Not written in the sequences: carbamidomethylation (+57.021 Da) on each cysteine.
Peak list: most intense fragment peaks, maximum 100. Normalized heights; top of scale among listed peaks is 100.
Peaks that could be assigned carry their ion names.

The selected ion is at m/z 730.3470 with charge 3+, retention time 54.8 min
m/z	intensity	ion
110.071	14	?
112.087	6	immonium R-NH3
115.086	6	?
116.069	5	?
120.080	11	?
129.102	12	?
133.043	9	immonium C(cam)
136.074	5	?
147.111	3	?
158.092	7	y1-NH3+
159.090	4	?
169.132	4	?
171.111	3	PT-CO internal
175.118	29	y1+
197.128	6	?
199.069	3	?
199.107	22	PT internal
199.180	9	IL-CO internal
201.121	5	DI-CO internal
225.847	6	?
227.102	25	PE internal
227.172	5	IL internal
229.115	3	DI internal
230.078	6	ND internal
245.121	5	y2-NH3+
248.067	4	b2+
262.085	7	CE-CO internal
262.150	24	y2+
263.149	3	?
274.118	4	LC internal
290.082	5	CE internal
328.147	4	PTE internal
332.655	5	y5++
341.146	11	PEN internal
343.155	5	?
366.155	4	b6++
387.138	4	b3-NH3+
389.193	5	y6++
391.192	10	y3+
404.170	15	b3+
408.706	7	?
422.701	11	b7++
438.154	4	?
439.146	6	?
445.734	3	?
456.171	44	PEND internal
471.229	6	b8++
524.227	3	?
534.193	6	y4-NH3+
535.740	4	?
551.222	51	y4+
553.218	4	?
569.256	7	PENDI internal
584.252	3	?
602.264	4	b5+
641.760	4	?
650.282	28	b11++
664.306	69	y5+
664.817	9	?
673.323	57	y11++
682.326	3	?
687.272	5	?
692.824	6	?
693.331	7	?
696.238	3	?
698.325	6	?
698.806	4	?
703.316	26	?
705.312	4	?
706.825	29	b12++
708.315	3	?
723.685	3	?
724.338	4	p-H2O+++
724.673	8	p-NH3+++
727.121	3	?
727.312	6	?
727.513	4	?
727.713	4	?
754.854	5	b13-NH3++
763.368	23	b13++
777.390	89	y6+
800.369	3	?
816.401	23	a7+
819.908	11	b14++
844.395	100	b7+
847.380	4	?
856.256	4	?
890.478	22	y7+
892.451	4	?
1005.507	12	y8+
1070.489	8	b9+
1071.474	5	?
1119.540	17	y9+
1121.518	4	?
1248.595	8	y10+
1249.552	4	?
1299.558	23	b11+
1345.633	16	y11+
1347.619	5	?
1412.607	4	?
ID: SCRPTEIPENDILLCESR (confident)
Modifications: only the fixed ones | Molecular formula: C89H149N27O33S2 | Calculated mass: 2188.0253 Da | Mass error: -2.8 ppm | Share of listed intensity explained: 78% | Bond coverage: 15 of 17 | Source protein: Protein polybromo-1 (PBRM1, Q86U86) | Species: Homo sapiens | Stretches of unproven order: S1-C2, P4-T5

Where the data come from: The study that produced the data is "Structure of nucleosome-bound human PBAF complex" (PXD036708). Sample source (organism): Homo sapiens. Sample conditions: strain: Expi293F; material: purified recombinant PBAF complex bound to acetylated nucleosome; treatment: DSS cross-linking with ADP-BeF3. Proteins were cut into peptides with trypsin. Tandem mass spectra were obtained on Q Exactive by means of HCD fragmentation.